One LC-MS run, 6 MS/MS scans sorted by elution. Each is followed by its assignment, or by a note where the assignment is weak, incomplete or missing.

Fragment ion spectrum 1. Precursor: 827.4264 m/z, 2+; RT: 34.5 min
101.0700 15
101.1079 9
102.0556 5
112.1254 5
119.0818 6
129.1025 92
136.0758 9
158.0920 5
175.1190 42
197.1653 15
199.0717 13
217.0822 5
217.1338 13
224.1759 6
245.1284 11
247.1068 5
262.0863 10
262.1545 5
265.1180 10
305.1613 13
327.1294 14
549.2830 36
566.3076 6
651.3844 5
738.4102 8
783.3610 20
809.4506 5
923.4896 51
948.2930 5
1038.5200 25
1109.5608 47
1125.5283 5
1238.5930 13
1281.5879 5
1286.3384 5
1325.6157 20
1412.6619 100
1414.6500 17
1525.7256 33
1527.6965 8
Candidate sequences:
* KLSSEADNASYTVLR 0.99
Formula: C70H116N20O26 | Source protein: Electron transfer flavoprotein-quinoneoxidoreductase ydiS (TPE_1241, S6A3N8) | Observed mass: 1652.838 Da
Marked peaks:
mz,ion
101.11,a1
102.06,imm. E
136.08,imm. Y
158.09,y1-NH3
175.12,y1
199.07,internal-SE-H2O
217.08,internal-SE
224.18,b2-H2O
247.11,internal-YT-H2O
265.12,internal-YT
651.38,y5
738.41,y6
809.45,y7
923.49,y8
1038.52,y9
1109.56,y10
1238.59,y11
1325.62,y12
1412.66,y13
1525.73,y14

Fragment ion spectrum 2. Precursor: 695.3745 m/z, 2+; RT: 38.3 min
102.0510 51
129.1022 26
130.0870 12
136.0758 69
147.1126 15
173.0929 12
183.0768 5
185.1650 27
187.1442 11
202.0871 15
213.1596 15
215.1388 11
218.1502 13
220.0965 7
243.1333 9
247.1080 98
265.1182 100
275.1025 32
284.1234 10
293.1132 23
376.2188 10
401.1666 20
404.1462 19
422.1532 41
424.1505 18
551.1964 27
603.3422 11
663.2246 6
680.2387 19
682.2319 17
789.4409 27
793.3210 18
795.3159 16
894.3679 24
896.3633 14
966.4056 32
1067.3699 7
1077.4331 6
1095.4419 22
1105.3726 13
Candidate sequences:
* LVEC(+57.02)VSVINTGAK 0.90
Formula: C59H104N16O20S | Source protein: DNA topoisomerase (ATP-hydrolyzing) (TPE_2771, S6A2B9) | Observed mass: 1388.734 Da
Marked peaks:
mz,ion
129.10,y1-H2O
130.09,y1-NH3
147.11,y1
185.17,a2
213.16,b2
218.15,y2
376.22,y4
603.34,y6
789.44,y8

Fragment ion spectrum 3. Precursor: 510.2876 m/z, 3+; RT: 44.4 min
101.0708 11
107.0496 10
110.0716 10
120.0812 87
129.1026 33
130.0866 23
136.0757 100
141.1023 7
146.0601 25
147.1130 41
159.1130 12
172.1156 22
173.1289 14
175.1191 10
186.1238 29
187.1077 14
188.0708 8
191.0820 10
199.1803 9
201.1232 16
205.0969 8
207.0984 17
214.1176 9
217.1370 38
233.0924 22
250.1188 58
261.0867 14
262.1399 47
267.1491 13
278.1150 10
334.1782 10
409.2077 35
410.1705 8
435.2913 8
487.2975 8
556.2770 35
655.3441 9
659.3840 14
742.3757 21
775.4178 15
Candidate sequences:
* NVLSSQLQTAALQR 0.90
Formula: C64H113N21O22 | Source protein: Basic membrane protein (TPE_2259, S6A1J5) | Observed mass: 1527.841 Da
Marked peaks:
mz,ion
101.07,imm. Q
175.12,y1
186.12,a2
214.12,b2
487.30,y4
659.38,y6
Probably mixed in: NYSVFFDK [z=2] - y1 147.11, y2 262.14, b2 278.12, y3 409.21, y4 556.28, y5 655.34, y6 742.38

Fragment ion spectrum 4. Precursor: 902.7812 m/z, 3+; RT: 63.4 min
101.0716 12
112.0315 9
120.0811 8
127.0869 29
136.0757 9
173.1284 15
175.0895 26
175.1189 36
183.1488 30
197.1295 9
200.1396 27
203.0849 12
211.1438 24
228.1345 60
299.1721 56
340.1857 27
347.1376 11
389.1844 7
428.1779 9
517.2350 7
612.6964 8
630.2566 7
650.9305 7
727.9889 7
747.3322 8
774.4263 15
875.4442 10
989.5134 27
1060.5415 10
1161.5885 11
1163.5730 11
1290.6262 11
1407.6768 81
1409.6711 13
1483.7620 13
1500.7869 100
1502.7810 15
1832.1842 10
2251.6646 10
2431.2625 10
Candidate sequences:
* AMSDATAVAM(+15.99)QIPLETANTC(+57.02)LNVLR 0.90
Formula: C112H192N32O39S3 | Source protein: Formiminotransferase-cyclodeaminase (TPE_0399, S5ZS57) | Observed mass: 2705.322 Da
Marked peaks:
mz,ion
101.07,imm. Q
175.09,a2
175.12,y1
203.08,b2
340.19,internal-PLE
347.14,internal-AM(+15.99)Q
389.18,internal-M(+15.99)QI
630.26,b7-H2O
747.33,b8
774.43,y6
989.51,y8
1060.54,y9
1161.59,y10
1290.63,y11
1483.76,y13-NH3
1500.79,y13

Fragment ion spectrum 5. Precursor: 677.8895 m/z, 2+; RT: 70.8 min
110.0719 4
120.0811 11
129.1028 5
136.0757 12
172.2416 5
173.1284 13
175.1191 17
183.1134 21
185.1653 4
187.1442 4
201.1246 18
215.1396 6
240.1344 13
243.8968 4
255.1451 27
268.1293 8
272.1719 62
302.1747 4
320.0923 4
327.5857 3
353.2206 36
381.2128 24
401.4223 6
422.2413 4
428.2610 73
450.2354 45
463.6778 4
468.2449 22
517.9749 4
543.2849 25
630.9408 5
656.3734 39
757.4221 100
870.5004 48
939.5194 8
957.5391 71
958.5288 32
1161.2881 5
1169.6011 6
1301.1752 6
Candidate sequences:
* QGVISLTLDGVPR 0.99
Formula: C59H103N17O19 | Source protein: proton-translocating NAD(P)(+) transhydrogenase (TPE_1738, S5ZNP3) | Observed mass: 1353.764 Da
Marked peaks:
mz,ion
173.13,internal-IS-CO
175.12,y1
183.11,internal-IS-H2O
187.14,internal-LT-CO
201.12,internal-IS
215.14,internal-LT
255.15,y2-NH3
268.13,b3-NH3
272.17,y2
381.21,b4-NH3
428.26,y4
468.24,b5-NH3
543.28,y5
656.37,y6
757.42,y7
870.50,y8
939.52,y9-H2O
957.54,y9

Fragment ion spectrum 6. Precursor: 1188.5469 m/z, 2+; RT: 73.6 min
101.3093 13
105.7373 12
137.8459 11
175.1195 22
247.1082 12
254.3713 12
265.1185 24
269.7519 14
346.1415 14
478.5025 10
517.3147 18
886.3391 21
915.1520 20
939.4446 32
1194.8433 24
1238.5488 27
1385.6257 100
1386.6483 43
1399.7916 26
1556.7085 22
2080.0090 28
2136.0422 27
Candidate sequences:
* EYADINDGIFALDFC(+57.02)DTAGIR 0.60
* another sequence or form 0.40
Observed mass: 2375.079 Da
Marked peaks:
mz,ion
175.12,y1
265.12,a2
346.14,b3-H2O
517.31,y5
939.44,y8
1385.63,y12

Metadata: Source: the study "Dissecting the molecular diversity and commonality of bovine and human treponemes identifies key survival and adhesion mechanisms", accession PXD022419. Proteolysis: trypsin. What were the spectra measured on? Q Exactive.